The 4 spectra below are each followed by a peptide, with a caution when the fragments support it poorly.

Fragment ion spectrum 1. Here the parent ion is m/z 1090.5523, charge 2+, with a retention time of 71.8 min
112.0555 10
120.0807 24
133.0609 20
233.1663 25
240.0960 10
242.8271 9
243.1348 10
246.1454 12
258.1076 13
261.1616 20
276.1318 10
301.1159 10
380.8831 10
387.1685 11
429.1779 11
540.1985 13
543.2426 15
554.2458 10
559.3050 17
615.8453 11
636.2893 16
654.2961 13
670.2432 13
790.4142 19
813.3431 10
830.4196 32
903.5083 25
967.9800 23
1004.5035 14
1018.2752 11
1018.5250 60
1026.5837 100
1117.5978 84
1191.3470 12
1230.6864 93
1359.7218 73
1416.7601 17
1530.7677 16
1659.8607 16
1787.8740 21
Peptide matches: none found

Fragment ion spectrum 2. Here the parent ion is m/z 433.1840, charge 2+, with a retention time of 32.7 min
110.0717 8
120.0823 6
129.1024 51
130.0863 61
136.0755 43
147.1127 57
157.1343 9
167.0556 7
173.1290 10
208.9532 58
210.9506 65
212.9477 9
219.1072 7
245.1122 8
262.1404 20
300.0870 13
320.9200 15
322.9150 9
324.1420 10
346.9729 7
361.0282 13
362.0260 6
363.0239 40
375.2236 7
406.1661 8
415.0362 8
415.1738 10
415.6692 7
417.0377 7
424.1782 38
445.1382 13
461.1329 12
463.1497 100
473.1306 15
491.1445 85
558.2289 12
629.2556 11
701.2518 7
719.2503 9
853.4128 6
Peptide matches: none found

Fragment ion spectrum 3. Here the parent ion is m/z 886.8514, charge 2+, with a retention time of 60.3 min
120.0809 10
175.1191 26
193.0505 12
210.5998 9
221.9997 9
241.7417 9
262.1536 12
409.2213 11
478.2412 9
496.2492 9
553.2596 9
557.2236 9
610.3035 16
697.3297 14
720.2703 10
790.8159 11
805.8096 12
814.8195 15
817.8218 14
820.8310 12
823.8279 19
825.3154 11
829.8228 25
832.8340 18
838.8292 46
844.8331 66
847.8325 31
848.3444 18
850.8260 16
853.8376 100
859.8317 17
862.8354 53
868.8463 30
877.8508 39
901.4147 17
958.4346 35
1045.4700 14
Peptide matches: not identified

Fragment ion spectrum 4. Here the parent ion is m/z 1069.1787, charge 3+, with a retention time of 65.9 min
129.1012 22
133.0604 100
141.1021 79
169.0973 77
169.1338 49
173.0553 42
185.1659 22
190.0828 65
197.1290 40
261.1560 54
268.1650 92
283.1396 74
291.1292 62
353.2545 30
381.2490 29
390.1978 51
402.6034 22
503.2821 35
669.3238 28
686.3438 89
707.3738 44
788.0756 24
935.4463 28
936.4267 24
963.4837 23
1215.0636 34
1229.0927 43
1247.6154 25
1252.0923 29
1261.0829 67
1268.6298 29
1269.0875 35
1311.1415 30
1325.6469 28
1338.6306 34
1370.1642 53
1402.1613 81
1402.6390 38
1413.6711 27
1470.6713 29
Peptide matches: none found

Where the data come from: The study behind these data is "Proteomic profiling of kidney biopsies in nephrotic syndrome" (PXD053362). Sample: Homo sapiens. Protease used: trypsin. How were the spectra acquired? On Orbitrap Exploris 480, using HCD.